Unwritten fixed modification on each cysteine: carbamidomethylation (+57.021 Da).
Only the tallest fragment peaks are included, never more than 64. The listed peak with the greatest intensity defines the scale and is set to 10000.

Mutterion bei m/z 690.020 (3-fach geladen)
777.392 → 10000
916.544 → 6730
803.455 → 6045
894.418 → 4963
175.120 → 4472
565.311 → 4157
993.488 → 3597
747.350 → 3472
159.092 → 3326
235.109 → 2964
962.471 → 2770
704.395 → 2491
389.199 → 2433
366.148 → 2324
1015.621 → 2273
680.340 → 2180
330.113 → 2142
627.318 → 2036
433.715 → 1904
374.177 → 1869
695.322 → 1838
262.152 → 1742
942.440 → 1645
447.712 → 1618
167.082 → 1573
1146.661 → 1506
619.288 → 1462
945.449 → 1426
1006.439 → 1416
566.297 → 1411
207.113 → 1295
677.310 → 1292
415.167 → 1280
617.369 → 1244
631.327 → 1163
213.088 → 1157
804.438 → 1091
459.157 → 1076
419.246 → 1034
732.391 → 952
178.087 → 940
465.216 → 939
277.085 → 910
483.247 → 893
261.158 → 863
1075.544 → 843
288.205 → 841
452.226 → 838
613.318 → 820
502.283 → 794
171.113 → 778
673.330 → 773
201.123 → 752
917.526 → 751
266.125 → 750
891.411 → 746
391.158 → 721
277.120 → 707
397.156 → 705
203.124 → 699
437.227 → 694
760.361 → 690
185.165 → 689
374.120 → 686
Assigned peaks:
m/z 175.120: y1 +R
m/z 452.226: y3 +NY
m/z 565.311: y4 +L
m/z 680.340: y5 +D
m/z 777.392: y6 +P
m/z 389.199: y6^2
m/z 962.471: y8 +GQ
m/z 619.288: b4
m/z 747.350: b5 +Q
m/z 374.177: b5^2
m/z 894.418: b6 +F
m/z 447.712: b6^2
m/z 993.488: b7 +V
m/z 760.361: y6-NH3
m/z 945.449: y8-NH3
m/z 178.087: a1
m/z 171.113: internal-IG
m/z 213.088: internal-PD
m/z 266.125: internal-HQ
Call: (ac)-YYLHQFVIGQPDLNYR
Assignment confidence: 85%
Mods: acetylation on the N-terminus
Chemical formula: C98H138N24O26
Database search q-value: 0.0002
Protein's organism: Bombyx mori
Order not fixed by the main ion series: Y1-H4, G9-Q10, N14-Y15

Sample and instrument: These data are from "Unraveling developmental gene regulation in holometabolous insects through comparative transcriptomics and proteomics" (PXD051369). Sample from Bombyx mori. Conditions of this sample: material: whole animal; time: pupa, day 3 post-pupation; stage: pupa. The protein sample was treated with trypsin for digestion. MS2 spectra: HCD, acquired on Orbitrap Exploris 480.